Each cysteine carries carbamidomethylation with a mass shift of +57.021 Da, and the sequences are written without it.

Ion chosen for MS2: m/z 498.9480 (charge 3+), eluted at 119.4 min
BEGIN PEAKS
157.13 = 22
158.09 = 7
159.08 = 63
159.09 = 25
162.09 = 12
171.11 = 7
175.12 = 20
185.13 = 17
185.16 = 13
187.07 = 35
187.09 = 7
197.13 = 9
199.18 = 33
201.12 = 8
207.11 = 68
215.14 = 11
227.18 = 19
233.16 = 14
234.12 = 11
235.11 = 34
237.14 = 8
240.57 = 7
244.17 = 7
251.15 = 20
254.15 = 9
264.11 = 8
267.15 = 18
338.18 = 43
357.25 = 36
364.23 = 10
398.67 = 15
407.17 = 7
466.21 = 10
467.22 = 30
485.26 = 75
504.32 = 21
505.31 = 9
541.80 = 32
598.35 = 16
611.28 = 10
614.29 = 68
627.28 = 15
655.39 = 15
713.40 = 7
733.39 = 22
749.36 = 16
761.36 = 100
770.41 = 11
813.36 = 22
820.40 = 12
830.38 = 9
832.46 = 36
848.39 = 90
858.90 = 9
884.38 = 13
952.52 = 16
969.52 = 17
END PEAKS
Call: GEILLHVNDFPLK [99%]
PTMs: none; Mass error: -1.4 ppm; Share of listed intensity explained: 29%; Cleavages seen: 8 of 12; Taxon: Aquifex aeolicus; Precursor neutral mass: 1493.822 Da
Peak labels: 159.08 a2, 187.07 b2, 357.25 y3, 364.23 internal LLH, 466.21 internal HVND, 485.26 y8(2+), 504.32 y4, 541.80 y9(2+), 598.35 y10(2+), 733.39 y6, 832.46 y7, 969.52 y8
Probably mixed in: FSFFEYR (2+), giving 175.12 y1, 235.11 b2, 338.18 y2, 467.22 y3, 614.29 y4, 761.36 y5, 848.39 y6

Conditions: This one is from Aquifex aeolicus. Conditions of this sample: strain: VF5; material: cells; medium: SME mineral medium with thiosulfate under H2/CO2; time: late exponential phase; extract: total protein extract (5% SDS), S-Trap digestion. Digest: trypsin. Run on Q Exactive, fragmented with HCD.